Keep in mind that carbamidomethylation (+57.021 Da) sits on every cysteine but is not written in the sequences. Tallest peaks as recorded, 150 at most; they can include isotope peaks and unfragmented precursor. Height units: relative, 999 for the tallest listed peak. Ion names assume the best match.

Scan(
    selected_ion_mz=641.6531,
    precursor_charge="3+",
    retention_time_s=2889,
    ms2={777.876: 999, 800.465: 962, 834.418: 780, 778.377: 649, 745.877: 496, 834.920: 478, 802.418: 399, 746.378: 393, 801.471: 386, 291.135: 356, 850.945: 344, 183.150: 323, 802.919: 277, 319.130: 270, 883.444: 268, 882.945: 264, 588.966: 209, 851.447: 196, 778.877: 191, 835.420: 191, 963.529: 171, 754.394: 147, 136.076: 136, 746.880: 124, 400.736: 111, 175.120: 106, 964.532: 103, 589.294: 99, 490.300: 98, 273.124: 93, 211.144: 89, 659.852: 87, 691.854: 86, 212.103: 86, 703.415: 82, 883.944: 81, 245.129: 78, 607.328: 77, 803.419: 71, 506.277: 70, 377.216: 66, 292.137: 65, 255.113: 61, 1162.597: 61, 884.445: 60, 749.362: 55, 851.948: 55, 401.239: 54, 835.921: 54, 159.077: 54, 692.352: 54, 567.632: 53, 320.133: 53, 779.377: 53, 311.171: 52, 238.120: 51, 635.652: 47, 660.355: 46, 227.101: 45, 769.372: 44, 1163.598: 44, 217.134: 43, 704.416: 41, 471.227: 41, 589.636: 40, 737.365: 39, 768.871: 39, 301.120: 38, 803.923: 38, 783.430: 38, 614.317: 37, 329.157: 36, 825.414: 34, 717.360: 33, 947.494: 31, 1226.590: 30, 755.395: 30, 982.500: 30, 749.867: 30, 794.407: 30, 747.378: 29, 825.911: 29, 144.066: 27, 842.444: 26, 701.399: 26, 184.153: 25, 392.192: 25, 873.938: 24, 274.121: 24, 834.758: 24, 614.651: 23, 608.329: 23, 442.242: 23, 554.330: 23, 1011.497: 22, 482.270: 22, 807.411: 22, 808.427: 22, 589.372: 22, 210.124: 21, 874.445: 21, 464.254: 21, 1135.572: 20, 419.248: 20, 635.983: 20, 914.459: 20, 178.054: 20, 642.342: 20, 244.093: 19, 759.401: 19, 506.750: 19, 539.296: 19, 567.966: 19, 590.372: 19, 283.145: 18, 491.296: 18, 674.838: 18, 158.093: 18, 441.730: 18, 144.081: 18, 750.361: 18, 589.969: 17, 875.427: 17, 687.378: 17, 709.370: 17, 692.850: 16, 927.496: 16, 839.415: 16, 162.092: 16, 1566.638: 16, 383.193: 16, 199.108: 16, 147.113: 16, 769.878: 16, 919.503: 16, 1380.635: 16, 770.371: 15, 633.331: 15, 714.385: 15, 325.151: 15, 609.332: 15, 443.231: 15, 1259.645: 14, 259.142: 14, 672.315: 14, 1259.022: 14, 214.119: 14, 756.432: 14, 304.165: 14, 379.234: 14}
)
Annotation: [(175.120, "y1"), (419.248, "y3"), (210.124, "y3^2"), (506.277, "y4"), (607.328, "y5"), (304.165, "y5^2"), (754.394, "y6"), (982.500, "y8"), (1226.590, "y10"), (691.854, "y11^2"), (749.362, "y12^2"), (777.876, "y13^2"), (834.418, "y14^2"), (882.945, "y15^2"), (588.966, "y15^3"), (159.077, "b2"), (794.407, "b8"), (471.227, "b9^2"), (158.093, "y1-NH3"), (245.129, "y4-NH3^2"), (737.365, "y6-NH3"), (1162.597, "y10-CH4SO"), (659.852, "y11-CH4SO^2"), (745.877, "y13-CH4SO^2"), (768.871, "y13-H2O^2"), (769.372, "y13-NH3^2"), (802.418, "y14-CH4SO^2"), (825.414, "y14-H2O^2"), (850.945, "y15-CH4SO^2"), (873.938, "y15-H2O^2"), (238.120, "b3-H2O"), (635.652, "p-H2O^3"), (329.157, "internal-GDR"), (383.193, "internal-PLGD"), (442.242, "internal-LGDR"), (539.296, "internal-PLGDR"), (608.329, "y5 isotope"), (609.332, "y5 2nd isotope"), (635.983, "p-H2O^3 isotope"), (660.355, "y11-CH4SO^2 isotope"), (692.352, "y11^2 isotope"), (692.850, "y11^2 2nd isotope"), (746.378, "y13-CH4SO^2 isotope"), (746.880, "y13-CH4SO^2 2nd isotope"), (747.378, "y13-CH4SO^2 3rd isotope"), (749.867, "y12^2 isotope"), (755.395, "y6 isotope"), (769.878, "y13-NH3^2 isotope"), (778.377, "y13^2 isotope"), (778.877, "y13^2 2nd isotope"), (779.377, "y13^2 3rd isotope"), (802.919, "y14-CH4SO^2 isotope"), (803.419, "y14-CH4SO^2 2nd isotope"), (803.923, "y14-CH4SO^2 3rd isotope"), (825.911, "y14-H2O^2 isotope"), (834.920, "y14^2 isotope"), (835.420, "y14^2 2nd isotope"), (835.921, "y14^2 3rd isotope"), (851.447, "y15-CH4SO^2 isotope"), (851.948, "y15-CH4SO^2 2nd isotope"), (874.445, "y15-H2O^2 isotope"), (883.444, "y15^2 isotope"), (883.944, "y15^2 2nd isotope"), (884.445, "y15^2 3rd isotope"), (1163.598, "y10-CH4SO isotope")]
Best match: GTPLGDRPM(+15.99)VEFTSMLR
Probability correct: 99%
Alternative assignments: -
Mods: oxidation on M9 | Chemical formula: C82H135N23O26S2 | Mass error: -0.8 ppm | Intensity explained: 62% | Bonds covered: 13 of 16 | From protein: biotin synthase (FUG_LOCUS431632, A0A4E9EF55) | Position in protein: 336-352 | Protein's organism: Gibberella zeae | Neutral mass: 1921.937 Da

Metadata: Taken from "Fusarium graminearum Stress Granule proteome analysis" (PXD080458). The specimen is from Fusarium graminearum. The digestion used trypsin. For these measurements the instrument was Q Exactive.